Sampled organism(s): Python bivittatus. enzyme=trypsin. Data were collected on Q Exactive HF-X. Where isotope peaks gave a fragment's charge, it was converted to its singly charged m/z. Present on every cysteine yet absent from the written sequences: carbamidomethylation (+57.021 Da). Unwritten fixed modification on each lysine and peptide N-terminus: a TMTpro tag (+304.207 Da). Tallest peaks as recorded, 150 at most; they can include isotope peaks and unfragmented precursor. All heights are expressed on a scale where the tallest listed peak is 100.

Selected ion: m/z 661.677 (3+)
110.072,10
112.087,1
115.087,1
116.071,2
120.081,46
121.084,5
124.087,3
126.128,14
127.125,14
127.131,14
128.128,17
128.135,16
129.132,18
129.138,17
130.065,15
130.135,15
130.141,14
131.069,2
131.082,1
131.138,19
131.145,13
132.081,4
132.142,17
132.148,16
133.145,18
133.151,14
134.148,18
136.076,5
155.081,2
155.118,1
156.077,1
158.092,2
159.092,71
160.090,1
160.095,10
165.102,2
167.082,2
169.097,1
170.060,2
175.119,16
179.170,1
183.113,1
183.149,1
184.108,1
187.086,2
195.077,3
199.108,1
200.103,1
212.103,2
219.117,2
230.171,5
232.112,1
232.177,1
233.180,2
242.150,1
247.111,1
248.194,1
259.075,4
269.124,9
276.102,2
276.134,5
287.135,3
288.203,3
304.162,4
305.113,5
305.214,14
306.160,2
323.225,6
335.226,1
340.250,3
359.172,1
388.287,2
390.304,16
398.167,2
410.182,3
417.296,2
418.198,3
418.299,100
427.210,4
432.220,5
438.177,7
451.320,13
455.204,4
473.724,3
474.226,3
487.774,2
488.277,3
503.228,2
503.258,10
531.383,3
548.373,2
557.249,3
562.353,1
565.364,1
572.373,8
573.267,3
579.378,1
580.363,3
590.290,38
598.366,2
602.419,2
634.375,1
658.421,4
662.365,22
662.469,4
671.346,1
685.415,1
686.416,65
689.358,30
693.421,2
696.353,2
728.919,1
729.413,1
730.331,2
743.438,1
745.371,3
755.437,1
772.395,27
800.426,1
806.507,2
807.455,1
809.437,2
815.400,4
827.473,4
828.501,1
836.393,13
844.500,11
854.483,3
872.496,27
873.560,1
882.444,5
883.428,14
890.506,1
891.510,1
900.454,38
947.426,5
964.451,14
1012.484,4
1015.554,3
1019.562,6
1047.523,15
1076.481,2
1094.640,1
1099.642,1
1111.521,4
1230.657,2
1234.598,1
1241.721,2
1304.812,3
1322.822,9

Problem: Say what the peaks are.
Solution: imm R-NH3 112.087, imm F 120.081, imm F iso1 121.084, tag reporter 126.128, tag reporter 127.125, tag reporter 127.131, tag reporter 128.128, tag reporter 128.135, tag reporter 129.132, tag reporter 129.138, tag reporter 130.135, tag reporter 130.141, tag reporter 131.138, tag reporter 131.145, tag reporter 132.142, tag reporter 132.148, tag reporter 133.145, tag reporter 133.151, tag reporter 134.148, internal PG 155.081, y1-NH3 158.092, imm W 159.092, imm W iso1 160.095, y1 175.119, internal AQ 200.103, internal M[Oxidation]V-CO 219.117, internal M[Oxidation]V 247.111, internal PGN 269.124, internal QM[Oxidation] 276.102, internal FQ 276.134, y2-NH3 287.135, y2 304.162, cleaved tag 305.214, a1 390.304, b1 418.299, y3 432.220, internal PGNW 455.204, y8-H2O++ 473.724, y8-H2O++ iso1 474.226, y4 503.258, b3 572.373, y5-NH3 573.267, y5 590.290, a4 658.421, y6-H2O 671.346, b4 686.416, y6 689.358, internal PGNWFQ 730.331, y7-CH4SO 772.395, y7 836.393, a5 844.500, b5-H2O 854.483, b5 872.496, y8-CH4SO 900.454, y8-NH3 947.426, y8 964.451, b6 1019.562, y9-CH4SO 1047.523, y9 1111.521, b8-CH4SO 1230.657

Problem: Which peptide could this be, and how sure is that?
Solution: IPGNWFQM[Oxidation]VSAQER
Probability correct: 99%

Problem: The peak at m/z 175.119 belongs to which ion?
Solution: Identity of m/z 175.119: y1 - the last residue (R), charge 1+.